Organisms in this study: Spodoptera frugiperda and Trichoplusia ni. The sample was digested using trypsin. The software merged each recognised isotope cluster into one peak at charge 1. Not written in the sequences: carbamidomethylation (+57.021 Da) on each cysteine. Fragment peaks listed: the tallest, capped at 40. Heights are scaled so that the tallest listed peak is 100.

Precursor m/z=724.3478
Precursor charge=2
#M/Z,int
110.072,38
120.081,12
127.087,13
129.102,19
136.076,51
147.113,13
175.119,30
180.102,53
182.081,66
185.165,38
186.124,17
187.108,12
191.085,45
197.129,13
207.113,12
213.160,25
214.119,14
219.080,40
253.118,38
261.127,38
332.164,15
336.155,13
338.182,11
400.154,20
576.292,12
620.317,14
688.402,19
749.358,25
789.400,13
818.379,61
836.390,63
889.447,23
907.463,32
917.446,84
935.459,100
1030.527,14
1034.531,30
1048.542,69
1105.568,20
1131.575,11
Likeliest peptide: LSHGPQESVLM[Oxidation]AY
Match probability: 99%
Modified residues: oxidation on M11; Precursor error: -0.2 ppm; Explained intensity: 75%; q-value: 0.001; Protein match: 26S proteasome non-ATPase regulatory subunit 1 (LOC118267453, A0A2H1W0Q6); Species: Spodoptera frugiperda; Specificity: one end was not made by the enzyme; Order not shown by the fragments: L1-H3, G4-Q6
Peak labels: y_1 (182.08); y_2 (253.12); y_3 (400.15); b_3 (338.18); b_6 (620.32); b_7 (749.36); b_8 (836.39); b_9 (935.46); b_10 (1048.54); y_3-CH4SO (336.16); b_8-H2O (818.38); b_9-H2O (917.45); b_10-H2O (1030.53); b_11-CH4SO (1131.58); a_9 (907.46); VL-CO internal (185.17); SV internal (187.11); M[Oxidation]A-CO internal (191.09); VL internal (213.16); M[Oxidation]A internal (219.08); LM[Oxidation] internal (261.13); LM[Oxidation]A internal (332.16); H immonium (110.07); Y immonium (136.08)